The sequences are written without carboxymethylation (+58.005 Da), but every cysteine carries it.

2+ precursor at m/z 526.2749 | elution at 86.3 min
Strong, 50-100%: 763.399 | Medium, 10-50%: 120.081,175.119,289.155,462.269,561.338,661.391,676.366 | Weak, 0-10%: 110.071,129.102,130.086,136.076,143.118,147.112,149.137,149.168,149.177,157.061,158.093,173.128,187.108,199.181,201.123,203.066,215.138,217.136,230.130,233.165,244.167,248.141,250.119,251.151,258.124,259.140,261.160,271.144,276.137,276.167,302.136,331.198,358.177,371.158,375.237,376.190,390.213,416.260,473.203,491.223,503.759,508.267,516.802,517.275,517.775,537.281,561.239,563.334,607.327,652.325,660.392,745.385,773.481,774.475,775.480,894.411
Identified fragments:
mz,ion
175.119,y1
276.167,y2
375.237,y3
462.269,y4
561.338,y5
676.366,y6
763.399,y7
289.155,b2
376.190,b3
158.093,y1-NH3
259.140,y2-NH3
745.385,y7-H2O
271.144,b2-H2O
358.177,b3-H2O
473.203,b4-H2O
261.160,a2
517.275,p-H2O(2+)
173.128,internal IS-CO
187.108,internal VS
201.123,internal IS
203.066,internal SD
302.136,internal SDV
120.081,Imm-F
Peptide matches: {"[+27.9949]-FISDVSVTR": "medium"}

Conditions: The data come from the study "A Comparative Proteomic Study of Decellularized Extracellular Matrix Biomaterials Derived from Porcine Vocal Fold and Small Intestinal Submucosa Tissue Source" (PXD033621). Sample from Sus scrofa. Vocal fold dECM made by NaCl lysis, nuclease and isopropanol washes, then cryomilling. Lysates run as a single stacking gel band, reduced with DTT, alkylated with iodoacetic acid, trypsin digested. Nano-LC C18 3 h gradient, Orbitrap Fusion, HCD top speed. Experimental condition: material: vocal fold; treatment: decellularized. Proteins were digested with trypsin. The instrument was Orbitrap Fusion.